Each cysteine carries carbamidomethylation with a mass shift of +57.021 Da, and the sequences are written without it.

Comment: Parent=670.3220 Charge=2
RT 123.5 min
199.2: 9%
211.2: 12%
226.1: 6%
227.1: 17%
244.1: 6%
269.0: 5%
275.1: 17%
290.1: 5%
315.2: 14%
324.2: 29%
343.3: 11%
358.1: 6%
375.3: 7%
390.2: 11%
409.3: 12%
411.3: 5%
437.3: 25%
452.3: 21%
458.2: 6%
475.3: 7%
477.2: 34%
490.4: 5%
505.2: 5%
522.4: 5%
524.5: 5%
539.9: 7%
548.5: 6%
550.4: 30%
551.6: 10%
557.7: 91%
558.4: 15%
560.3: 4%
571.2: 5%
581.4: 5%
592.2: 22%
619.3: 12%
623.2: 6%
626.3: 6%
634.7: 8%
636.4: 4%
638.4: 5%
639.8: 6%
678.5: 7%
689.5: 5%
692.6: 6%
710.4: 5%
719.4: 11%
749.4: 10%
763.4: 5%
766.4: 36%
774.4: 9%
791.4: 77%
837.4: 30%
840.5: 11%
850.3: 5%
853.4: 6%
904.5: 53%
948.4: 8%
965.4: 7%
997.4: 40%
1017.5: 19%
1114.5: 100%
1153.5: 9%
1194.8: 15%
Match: VSGVCAFEDSLR [confident, 99%]
PTMs: only the fixed ones
Monoisotopic mass: 1338.6238 Da
Cleavages seen: 8 of 11
Observed mass: 1338.629 Da
Fragment ions:
b3-18	226.1
b3	244.1
a4	315.2
b4	343.3
y3-17	358.1
y3	375.3
a5	475.3
y4	490.4
y5	619.3
y6-17	749.4
y6	766.4
y7	837.4
b8	850.3
b9	965.4
y8	997.4
y10	1153.5

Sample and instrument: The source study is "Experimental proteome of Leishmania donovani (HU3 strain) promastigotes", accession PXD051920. The specimen is from Leishmania donovani. Experimental condition: strain: HU3; material: promastigote cells; time: mid-logarithmic growth phase; medium: RPMI with 10% fetal bovine serum and hemin. Protein cleavage by trypsin. For these measurements the instrument was LTQ Orbitrap Velos. Fragments were measured at unit resolution, so match them within 0.5 m/z.